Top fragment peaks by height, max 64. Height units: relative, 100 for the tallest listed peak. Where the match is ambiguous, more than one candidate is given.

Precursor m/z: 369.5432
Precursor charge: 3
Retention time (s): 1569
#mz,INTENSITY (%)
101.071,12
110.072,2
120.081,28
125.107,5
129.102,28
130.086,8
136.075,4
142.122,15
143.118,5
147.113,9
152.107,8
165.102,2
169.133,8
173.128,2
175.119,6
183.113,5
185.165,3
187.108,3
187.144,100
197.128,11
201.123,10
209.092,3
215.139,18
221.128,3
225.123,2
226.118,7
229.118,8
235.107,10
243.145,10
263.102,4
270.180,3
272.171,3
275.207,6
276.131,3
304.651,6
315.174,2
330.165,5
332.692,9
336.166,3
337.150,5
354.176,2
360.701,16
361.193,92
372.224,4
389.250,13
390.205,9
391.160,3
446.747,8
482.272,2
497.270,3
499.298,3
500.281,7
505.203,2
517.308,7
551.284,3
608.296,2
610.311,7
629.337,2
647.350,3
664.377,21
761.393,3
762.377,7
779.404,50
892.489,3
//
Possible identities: {"LTLDFQNKK": "99%"}
Monoisotopic mass: 1105.6132 Da | Share of listed intensity explained: 64% | Bond coverage: 8 of 8 | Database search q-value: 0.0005 | Observed mass: 1105.608 Da | Order taken from the database: none
Ion assignments:
Imm-Q	101.071
Imm-F	120.081
y1-H2O	129.102
y1-NH3	130.086
y1	147.113
a2	187.144
b2-H2O	197.128
LD-CO internal	201.123
b2	215.139
LD internal	229.118
DF-CO internal	235.107
NK internal	243.145
DF internal	263.102
y2	275.207
TLD internal	330.165
y5++	332.692
y3-NH3	372.224
y3	389.250
y6++	390.205
DFQ internal	391.160
y7++	446.747
y8++	497.270
y4-H2O	499.298
y4-NH3	500.281
DFQN internal	505.203
y4	517.308
y5-NH3	647.350
y5	664.377
y6-H2O	761.393
y6-NH3	762.377
y6	779.404
y7	892.489

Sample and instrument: Proteins were digested with trypsin. The mass spectrometer used for acquisition was Q Exactive HF-X.